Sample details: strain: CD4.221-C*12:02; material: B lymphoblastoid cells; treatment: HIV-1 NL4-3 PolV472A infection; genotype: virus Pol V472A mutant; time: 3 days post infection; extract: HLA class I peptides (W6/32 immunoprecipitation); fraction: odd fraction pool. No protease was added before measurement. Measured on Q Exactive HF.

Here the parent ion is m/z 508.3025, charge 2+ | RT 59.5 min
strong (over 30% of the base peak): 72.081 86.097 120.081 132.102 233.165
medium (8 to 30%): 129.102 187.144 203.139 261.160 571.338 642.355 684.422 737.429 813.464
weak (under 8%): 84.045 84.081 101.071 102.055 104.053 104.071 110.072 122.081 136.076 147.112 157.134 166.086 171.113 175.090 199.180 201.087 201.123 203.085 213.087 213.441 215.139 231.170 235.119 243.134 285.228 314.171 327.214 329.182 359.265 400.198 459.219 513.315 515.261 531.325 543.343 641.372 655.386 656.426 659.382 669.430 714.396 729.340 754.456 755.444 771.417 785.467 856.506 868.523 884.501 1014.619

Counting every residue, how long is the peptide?
A total of 9 residues.

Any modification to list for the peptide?
No, nothing to report.

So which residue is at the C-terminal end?
Leucine or isoleucine (L/I)

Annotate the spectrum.
132.102: y1 +L | 203.139: y2 +A | 171.113: b2 +VA | 327.214: b3 +R | 571.338: b5 +MI | 684.422: b6 +I | 813.464: b7 +E | 884.501: b8 +A | 314.171: y3-H2O | 543.343: a5 | 656.426: a6 | 785.467: a7 | 856.506: a8 | 201.087: int EA | 215.139: int IE-CO | 243.134: int IE | 72.081: immonium V | 84.045: immonium E-H2O | 86.097: immonium L/I | 102.055: immonium E | 104.053: immonium M

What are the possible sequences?
VARMIIEAL, probability 0.99

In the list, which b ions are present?
b2, b3, b5, b6, b7 and b8.

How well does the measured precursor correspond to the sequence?
A theoretical m/z of 508.3021 puts the error at +0.8 ppm.

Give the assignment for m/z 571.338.
The signal at m/z 571.338 is annotated b5: the first 5 residues (VARMI), charge 1+.

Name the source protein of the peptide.
Uridine-cytidine kinase-like 1 (UCKL1, Q9NWZ5, Homo sapiens), residues 114 to 122.